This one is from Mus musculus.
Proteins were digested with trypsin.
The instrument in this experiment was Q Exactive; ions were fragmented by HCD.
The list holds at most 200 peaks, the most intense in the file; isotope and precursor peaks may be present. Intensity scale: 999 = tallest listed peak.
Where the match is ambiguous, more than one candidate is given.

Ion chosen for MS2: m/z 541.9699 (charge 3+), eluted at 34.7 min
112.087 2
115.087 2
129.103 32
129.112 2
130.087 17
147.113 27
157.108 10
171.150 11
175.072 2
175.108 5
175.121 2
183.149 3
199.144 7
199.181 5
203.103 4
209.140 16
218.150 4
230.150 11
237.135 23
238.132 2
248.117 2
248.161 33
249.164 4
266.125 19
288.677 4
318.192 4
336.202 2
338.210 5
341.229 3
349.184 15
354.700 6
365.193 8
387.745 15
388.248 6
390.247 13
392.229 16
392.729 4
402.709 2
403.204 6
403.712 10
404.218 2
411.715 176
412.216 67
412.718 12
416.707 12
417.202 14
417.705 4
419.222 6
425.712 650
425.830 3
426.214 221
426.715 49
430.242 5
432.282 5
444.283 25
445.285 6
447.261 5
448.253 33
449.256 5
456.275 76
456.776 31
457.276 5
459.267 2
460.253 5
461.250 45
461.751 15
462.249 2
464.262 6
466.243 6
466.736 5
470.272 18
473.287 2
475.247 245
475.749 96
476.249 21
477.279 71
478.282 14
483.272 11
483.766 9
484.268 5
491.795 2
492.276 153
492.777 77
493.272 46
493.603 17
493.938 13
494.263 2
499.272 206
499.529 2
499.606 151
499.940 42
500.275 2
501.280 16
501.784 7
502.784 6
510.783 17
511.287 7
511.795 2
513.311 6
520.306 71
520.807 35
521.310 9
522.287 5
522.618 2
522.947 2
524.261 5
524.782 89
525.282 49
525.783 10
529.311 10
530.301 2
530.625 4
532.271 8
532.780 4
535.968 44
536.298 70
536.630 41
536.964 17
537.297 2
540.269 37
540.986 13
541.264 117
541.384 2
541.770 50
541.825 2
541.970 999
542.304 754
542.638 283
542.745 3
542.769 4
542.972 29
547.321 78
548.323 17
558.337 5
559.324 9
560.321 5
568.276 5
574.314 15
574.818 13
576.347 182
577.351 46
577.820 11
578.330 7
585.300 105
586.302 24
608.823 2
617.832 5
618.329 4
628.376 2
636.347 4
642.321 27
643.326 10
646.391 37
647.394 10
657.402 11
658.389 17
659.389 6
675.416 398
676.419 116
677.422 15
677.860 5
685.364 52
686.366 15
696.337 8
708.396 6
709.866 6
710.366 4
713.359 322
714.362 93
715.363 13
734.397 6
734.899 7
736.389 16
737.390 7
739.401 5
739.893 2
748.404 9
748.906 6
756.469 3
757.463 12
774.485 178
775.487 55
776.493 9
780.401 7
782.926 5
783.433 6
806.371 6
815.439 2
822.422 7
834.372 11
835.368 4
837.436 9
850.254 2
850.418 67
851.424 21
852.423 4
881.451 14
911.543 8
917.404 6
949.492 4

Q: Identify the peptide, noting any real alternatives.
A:
1. RLAEDGAHVVVSSRK (0.99)

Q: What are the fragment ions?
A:
112.087: immonium R-NH3
129.103: y_1-H2O
129.112: a_1
130.087: y_1-NH3
147.113: y_1
171.150: int VV-CO
175.072: int SS
199.144: int VV
209.140: int HV-CO
237.135: int HV
266.125: int GAH
288.677: y_5 2+
336.202: int HVV
338.210: y_6 2+
341.229: b_3
365.193: int GAHV
387.745: y_7 2+
388.248: y_7 2+ isotope
390.247: y_3
416.707: b_8-H2O 2+
417.202: b_8-NH3 2+
417.705: b_8-NH3 2+ isotope
425.712: b_8 2+
426.214: b_8 2+ isotope
426.715: b_8 2+ 2nd isotope
430.242: int VSSR
456.275: y_8 2+
456.776: y_8 2+ isotope
457.276: y_8 2+ 2nd isotope
459.267: y_4-H2O
460.253: y_4-NH3
466.243: b_9-H2O 2+
466.736: b_9-NH3 2+
470.272: b_4
475.247: b_9 2+
475.749: b_9 2+ isotope
476.249: b_9 2+ 2nd isotope
477.279: y_4
478.282: y_4 isotope
491.795: y_9 2+
511.795: y_10-NH3 2+
520.306: y_10 2+
520.807: y_10 2+ isotope
521.310: y_10 2+ 2nd isotope
524.782: b_10 2+
525.282: b_10 2+ isotope
525.783: b_10 2+ 2nd isotope
535.968: p-H2O 3+
536.298: p-NH3 3+
536.630: p-NH3 3+ isotope
536.964: p-NH3 3+ 2nd isotope
537.297: p-NH3 3+ 3rd isotope
541.970: p 3+
542.304: p 3+ isotope
542.638: p 3+ 2nd isotope
542.972: p 3+ 3rd isotope
558.337: y_5-H2O
559.324: y_5-NH3
568.276: b_5-NH3
574.314: b_11 2+
574.818: b_11 2+ isotope
576.347: y_5
577.351: y_5 isotope
577.820: y_11 2+
585.300: b_5
586.302: b_5 isotope
608.823: b_12-H2O 2+
617.832: b_12 2+
618.329: b_12 2+ isotope
642.321: b_6
643.326: b_6 isotope
657.402: y_6-H2O
658.389: y_6-NH3
659.389: y_6-NH3 isotope
675.416: y_6
676.419: y_6 isotope
677.422: y_6 2nd isotope
677.860: y_13 2+
685.364: a_7
686.366: a_7 isotope
696.337: b_7-NH3
713.359: b_7
714.362: b_7 isotope
715.363: b_7 2nd isotope
734.397: y_14 2+
734.899: y_14 2+ isotope
739.401: b_14 2+
756.469: y_7-H2O
757.463: y_7-NH3
774.485: y_7
775.487: y_7 isotope
776.493: y_7 2nd isotope
822.422: a_8
850.418: b_8
851.424: b_8 isotope
852.423: b_8 2nd isotope
911.543: y_8
949.492: b_9